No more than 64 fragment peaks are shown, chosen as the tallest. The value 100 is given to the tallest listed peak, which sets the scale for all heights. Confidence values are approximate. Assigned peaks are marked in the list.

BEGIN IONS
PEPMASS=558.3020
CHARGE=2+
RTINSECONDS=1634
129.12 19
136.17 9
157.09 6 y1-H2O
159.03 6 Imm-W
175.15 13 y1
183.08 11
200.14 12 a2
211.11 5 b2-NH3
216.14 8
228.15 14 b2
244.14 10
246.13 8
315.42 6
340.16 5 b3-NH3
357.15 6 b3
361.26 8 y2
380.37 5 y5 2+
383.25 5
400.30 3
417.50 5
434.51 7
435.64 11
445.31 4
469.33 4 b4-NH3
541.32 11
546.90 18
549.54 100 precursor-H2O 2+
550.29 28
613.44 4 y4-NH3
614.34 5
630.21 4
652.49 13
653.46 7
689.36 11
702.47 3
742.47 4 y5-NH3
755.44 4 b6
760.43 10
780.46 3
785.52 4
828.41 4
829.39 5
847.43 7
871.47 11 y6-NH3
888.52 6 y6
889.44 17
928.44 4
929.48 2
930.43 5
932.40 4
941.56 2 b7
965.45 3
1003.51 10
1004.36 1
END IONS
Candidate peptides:
#1 QVEELRWR (confidence 99%)
Mods: none; Chemical formula: C49H78N16O14; Error: +1.0 ppm; Share of listed intensity explained: 43%; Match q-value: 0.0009; Order not shown by the fragments: Q1-V2, E4-R6

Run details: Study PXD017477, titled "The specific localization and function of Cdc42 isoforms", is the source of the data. This one is from Homo sapiens. Sample details: strain: HEK; material: cell lysate; extract: GFP-Trap immunoprecipitation, on-bead trypsin/LysC digest; time: 2 days after transfection. The protease here was trypsin. Spectra from Orbitrap Fusion, fragmentation method HCD. Fragments were measured at unit resolution, so match them within 0.5 m/z.